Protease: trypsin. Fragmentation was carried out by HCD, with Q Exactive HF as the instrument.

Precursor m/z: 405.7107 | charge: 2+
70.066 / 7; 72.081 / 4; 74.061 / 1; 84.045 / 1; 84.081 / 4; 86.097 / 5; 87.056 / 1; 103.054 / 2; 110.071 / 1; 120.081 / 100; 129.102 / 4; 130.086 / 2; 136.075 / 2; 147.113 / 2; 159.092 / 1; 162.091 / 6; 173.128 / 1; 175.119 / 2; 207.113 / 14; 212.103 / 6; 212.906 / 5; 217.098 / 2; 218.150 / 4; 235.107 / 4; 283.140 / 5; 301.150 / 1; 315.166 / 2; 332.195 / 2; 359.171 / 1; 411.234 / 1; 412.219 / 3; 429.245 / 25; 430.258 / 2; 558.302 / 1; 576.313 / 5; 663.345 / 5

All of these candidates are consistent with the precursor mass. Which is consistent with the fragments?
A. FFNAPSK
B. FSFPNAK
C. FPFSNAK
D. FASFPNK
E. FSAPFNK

Option B, FSFPNAK. Totals of matched b and y ions: 2 for A, 7 for B, 4 for C, 2 for D and 4 for E.

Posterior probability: 0.99
Matched peaks: 70.066 P immonium | 84.081 K-NH3 immonium | 87.056 N immonium | 120.081 F immonium | 129.102 y1-H2O | 130.086 y1-NH3 | 147.113 y1 | 207.113 a2 | 212.103 PN internal | 217.098 b2-H2O | 218.150 y2 | 235.107 b2 | 283.140 PNA internal | 315.166 y3-NH3 | 332.195 y3 | 359.171 FPN internal | 411.234 y4-H2O | 412.219 y4-NH3 | 429.245 y4 | 576.313 y5 | 663.345 y6